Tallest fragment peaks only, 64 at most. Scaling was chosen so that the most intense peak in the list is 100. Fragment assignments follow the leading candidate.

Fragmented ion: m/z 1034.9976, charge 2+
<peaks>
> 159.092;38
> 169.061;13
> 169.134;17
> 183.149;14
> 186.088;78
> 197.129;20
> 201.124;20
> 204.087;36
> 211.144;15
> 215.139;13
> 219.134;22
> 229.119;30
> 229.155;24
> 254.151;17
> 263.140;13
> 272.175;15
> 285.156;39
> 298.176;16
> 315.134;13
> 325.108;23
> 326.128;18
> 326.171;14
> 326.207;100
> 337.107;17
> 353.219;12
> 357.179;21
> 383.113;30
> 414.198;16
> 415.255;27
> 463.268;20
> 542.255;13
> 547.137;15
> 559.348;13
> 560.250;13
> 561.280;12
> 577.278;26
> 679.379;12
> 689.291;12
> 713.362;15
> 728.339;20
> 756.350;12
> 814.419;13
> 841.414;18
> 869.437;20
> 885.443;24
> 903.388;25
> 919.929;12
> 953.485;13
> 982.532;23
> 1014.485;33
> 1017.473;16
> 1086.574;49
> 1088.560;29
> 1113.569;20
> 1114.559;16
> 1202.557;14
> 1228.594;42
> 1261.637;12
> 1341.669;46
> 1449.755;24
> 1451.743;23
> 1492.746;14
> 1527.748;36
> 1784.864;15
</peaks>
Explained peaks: 326.21 = y3; 186.09 = b2; 1341.67 = y12; 1228.59 = y11; 285.16 = b3; 159.09 = Imm-W; 1527.75 = y13; 1014.49 = y9; 229.12 = internal-VE; 885.44 = y8; 229.16 = y2; 357.18 = internal-QVE; 201.12 = internal-VE-CO; 728.34 = b6; 463.27 = y4; 1113.57 = y10; 841.41 = b7; 414.20 = b4; 713.36 = y6; 211.14 = y2-H2O; 1784.86 = y15; 814.42 = y7; 542.26 = b5; 169.06 = b2-NH3
Proposed sequence: GQVEQWLDVEATSYHPPL
Est. probability: 99%
Other contenders: none in contention
Modified residues: none; Molecular formula: C94H137N23O30; Calculated monoisotopic mass: 2067.9902 Da; Bond coverage: 14 of 17; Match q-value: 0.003; Peptide ends: one end was not made by the enzyme

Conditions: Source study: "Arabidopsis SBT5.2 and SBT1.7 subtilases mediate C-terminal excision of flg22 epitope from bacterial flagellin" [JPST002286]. Recorded for this sample: organism: Arabidopsis thaliana; strain: Columbia; material: leaf apoplastic fluid; genotype: wild type; extract: Lys-C/trypsin digest. Cleavage enzyme: trypsin. Note that the data were acquired on Q Exactive with HCD fragmentation.